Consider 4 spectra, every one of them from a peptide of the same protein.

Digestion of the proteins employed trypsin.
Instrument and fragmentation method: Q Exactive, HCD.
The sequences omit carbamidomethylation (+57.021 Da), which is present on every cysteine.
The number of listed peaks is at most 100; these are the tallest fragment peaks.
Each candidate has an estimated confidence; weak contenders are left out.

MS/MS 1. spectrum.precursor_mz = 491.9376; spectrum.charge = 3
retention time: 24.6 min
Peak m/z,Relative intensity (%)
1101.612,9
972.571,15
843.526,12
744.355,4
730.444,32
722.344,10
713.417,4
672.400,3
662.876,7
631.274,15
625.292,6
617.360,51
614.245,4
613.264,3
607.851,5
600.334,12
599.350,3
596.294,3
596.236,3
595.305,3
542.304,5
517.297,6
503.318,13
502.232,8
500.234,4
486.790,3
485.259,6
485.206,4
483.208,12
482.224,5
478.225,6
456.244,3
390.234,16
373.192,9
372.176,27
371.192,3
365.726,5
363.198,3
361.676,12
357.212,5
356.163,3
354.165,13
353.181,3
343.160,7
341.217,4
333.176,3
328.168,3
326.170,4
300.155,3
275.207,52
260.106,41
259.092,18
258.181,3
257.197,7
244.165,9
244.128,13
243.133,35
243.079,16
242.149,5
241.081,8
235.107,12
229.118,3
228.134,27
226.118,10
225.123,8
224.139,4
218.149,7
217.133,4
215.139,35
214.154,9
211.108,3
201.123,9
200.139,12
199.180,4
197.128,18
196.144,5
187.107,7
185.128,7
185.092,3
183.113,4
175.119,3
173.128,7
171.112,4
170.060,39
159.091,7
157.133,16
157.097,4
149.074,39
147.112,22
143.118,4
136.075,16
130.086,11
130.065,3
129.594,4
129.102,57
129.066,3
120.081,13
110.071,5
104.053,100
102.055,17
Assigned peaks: y1 (147.112); y2 (275.207); y3 (390.234); y4 (503.318); y5 (617.360); y6 (730.444); y6^2+ (365.726); y7 (843.526); y8 (972.571); y8^2+ (486.790); y9 (1101.612); y10^2+ (607.851); b2 (260.106); b3 (373.192); b4 (502.232); b5 (631.274); b6 (744.355); y1-H2O (129.102); y1-NH3 (130.086); y2-H2O (257.197); y2-NH3 (258.181); y2-NH3^2+ (129.594); y3-NH3^2+ (187.107); y5-H2O (599.350); y5-NH3 (600.334); y6-NH3 (713.417); y6-NH3^2+ (357.212); y9-H2O^2+ (542.304); y11-H2O^2+ (662.876); b2-NH3 (243.079); b3-NH3 (356.163); b4-NH3 (485.206); b5-H2O (613.264); b5-NH3 (614.245); int IN-CO (200.139); int LD-CO (201.123); int QL-CO (214.154); int LE-CO (215.139); int LE-H2O (225.123); int IN (228.134); int LD (229.118); int EE-H2O (241.081); int QL (242.149); int LE (243.133); int DK (244.128); int EE (259.092); int IIN (341.217); int NLD (343.160); int QLE-H2O (353.181); int LEE-H2O (354.165); int QLE (371.192); int LEE (372.176); int INLD (456.244); int LEEI (485.259); int QLEE (500.234); immonium E (102.055); immonium M (104.053)
Best candidate: MQLEEIINLDKK, 99%

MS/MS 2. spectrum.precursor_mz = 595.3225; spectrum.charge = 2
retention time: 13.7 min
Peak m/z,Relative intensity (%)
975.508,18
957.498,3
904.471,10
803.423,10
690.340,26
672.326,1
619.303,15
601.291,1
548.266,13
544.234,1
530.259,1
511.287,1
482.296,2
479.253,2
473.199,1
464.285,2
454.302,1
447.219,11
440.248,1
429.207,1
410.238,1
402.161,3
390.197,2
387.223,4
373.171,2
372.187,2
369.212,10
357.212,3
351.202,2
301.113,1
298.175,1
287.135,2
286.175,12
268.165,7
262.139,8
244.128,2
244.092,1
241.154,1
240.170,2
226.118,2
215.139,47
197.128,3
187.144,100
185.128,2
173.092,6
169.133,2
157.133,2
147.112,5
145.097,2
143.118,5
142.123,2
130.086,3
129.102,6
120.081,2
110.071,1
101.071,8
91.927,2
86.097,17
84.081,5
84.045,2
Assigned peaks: y1 (147.112); y2 (262.139); y3 (390.197); y4 (447.219); y5 (548.266); y6 (619.303); y7 (690.340); y8 (803.423); y9 (904.471); y10 (975.508); b2 (215.139); b3 (286.175); b4 (387.223); y1-H2O (129.102); y1-NH3 (130.086); y2-H2O (244.128); y3-H2O (372.187); y3-NH3 (373.171); y4-H2O (429.207); y5-H2O (530.259); y6-H2O (601.291); y7-H2O (672.326); y10-H2O (957.498); y10-H2O^2+ (479.253); b2-H2O (197.128); b3-H2O (268.165); b4-H2O (369.212); b5-H2O (482.296); a2 (187.144); int AT-CO (145.097); int LA-CO (157.133); int AT (173.092); int LA (185.128); int QD (244.092); int TGQ (287.135); int GQD (301.113); int ATIA (357.212); int TGQD (402.161); immonium Q-NH3 (84.045); immonium K-NH3 (84.081); immonium L/I (86.097); immonium Q (101.071)
Best candidate: TLATIAATGQDK, 99%

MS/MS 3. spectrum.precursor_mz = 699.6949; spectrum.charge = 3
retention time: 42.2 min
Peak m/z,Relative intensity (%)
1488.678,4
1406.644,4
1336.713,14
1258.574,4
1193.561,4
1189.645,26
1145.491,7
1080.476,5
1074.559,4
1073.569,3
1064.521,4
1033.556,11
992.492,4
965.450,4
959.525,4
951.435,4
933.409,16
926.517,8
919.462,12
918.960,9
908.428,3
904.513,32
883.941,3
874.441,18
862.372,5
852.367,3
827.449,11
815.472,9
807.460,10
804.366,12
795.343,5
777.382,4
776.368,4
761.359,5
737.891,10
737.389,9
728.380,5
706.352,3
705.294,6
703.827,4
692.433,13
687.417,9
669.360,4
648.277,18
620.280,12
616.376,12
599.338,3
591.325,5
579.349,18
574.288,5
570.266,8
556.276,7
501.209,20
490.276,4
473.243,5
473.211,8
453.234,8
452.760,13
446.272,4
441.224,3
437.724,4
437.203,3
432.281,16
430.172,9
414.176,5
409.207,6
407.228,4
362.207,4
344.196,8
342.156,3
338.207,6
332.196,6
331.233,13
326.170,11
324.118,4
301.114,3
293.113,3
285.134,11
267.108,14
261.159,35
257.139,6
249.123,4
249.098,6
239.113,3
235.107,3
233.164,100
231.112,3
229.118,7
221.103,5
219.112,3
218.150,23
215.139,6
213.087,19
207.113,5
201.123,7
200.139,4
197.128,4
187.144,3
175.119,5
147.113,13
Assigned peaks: y1 (147.113); y2 (218.150); y3 (331.233); y4 (432.281); y5 (579.349); y6 (692.433); y7 (807.460); y8 (904.513); y8^2+ (452.760); y9 (1033.556); y11 (1189.645); y12 (1336.713); y13^2+ (737.389); y16^2+ (918.960); y17^2+ (992.492); b2 (261.159); b3 (332.196); b6 (761.359); b7 (908.428); b8 (965.450); b9 (1064.521); b10 (1193.561); y2-H2O (200.139); y2-NH3 (201.123); y6-NH3^2+ (338.207); y13-H2O^2+ (728.380); y15-H2O^2+ (874.441); a2 (233.164); int TL-CO (187.144); int TL-H2O (197.128); int AY-CO (207.113); int PD (213.087); int TL (215.139); int FA (219.112); int VE (229.118); int FT-H2O (231.112); int AY (235.107); int EH-CO (239.113); int EH-H2O (249.098); int FT (249.123); int HF-CO (257.139); int EH (267.108); int HF (285.134); int YE (293.113); int VEP (326.170); int HFG (342.156); int IFT-H2O (344.196); int IFT (362.207); int EHF (414.176); int YEH (430.172); int HFGV (441.224); int AYEH (501.209); int PDIFT (574.288); y13^2+ M+1 (737.891); y16^2+ M+1 (919.462)
Best candidate: LFAYEHFGVEPDIFTLAK, 99%

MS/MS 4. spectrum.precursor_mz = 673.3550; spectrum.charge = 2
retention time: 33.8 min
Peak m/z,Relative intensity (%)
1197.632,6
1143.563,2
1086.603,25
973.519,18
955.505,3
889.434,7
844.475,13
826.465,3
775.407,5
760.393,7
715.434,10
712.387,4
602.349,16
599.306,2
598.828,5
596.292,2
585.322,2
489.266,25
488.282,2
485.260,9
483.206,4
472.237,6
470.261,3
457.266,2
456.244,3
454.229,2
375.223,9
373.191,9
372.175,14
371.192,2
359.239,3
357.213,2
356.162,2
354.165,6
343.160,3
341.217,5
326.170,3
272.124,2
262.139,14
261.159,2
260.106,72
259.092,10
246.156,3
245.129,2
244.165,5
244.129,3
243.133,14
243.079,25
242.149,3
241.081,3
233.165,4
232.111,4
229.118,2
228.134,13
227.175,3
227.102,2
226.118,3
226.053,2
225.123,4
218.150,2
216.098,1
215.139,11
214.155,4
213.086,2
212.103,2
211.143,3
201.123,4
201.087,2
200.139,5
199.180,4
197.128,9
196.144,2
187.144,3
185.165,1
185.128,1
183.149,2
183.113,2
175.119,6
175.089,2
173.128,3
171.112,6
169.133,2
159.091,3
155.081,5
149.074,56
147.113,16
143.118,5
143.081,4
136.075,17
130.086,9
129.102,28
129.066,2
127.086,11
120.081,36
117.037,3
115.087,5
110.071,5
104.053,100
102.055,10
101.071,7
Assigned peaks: y1 (147.113); y2 (262.139); y3 (375.223); y4 (489.266); y5 (602.349); y6 (715.434); y7 (844.475); y8 (973.519); y9 (1086.603); b2 (260.106); b3 (373.191); y1-H2O (129.102); y1-NH3 (130.086); y2-H2O (244.129); y3-H2O (357.213); y4-NH3 (472.237); y5-NH3 (585.322); y7-H2O (826.465); y8-H2O (955.505); y10-NH3 (1197.632); y10-H2O^2+ (598.828); b2-NH3 (243.079); b3-NH3 (356.162); a2 (232.111); int II-CO (199.180); int IN-CO (200.139); int LD-CO (201.123); int QL-CO (214.155); int LE-CO (215.139); int LE-H2O (225.123); int II (227.175); int IN (228.134); int LD (229.118); int EE-H2O (241.081); int QL (242.149); int LE (243.133); int EE (259.092); int IIN (341.217); int NLD (343.160); int LEE-H2O (354.165); int QLE (371.192); int LEE (372.175); int INLD (456.244); int EIIN (470.261); int LEEI (485.260); immonium Q (101.071); immonium E (102.055); immonium M (104.053)
Best candidate: MQLEEIINLDK, 99%

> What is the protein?
Acetylornithine aminotransferase (argD, A3DGK8, Acetivibrio thermocellus).

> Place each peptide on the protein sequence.
MQLEEIINLDK (1-11), MQLEEIINLDKK (1-12), TLATIAATGQDK (143-154), LFAYEHFGVEPDIFTLAK (236-253).

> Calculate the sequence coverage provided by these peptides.
The sequence coverage is 42 of 400 residues, equal to 10%.